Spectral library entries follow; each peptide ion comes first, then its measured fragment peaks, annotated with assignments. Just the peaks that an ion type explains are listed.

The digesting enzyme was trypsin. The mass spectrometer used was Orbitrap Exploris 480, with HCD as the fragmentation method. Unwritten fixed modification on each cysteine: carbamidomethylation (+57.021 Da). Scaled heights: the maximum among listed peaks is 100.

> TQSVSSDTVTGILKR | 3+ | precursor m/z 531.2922
m=101.07 i=16 (imm. Q); m=175.12 i=41 (y1); m=212.10 i=12 (b2-H2O); m=230.11 i=89 (b2); m=299.14 i=13 (b3-H2O); m=317.15 i=12 (b3); m=344.23 i=15 (y6++); m=416.30 i=14 (y3)
m=545.32 i=13 (y10++); m=586.40 i=45 (y5); m=588.83 i=56 (y11++); m=638.37 i=12 (y12++); m=672.88 i=10 (y13-H2O++); m=681.88 i=62 (y13++); m=687.45 i=100 (y6); m=737.40 i=14 (y14-NH3++)
m=786.52 i=22 (y7); m=887.58 i=19 (y8); m=1002.58 i=17 (y9); m=1089.64 i=13 (y10); m=1176.66 i=41 (y11)
Estimated confidence: very strong, 99%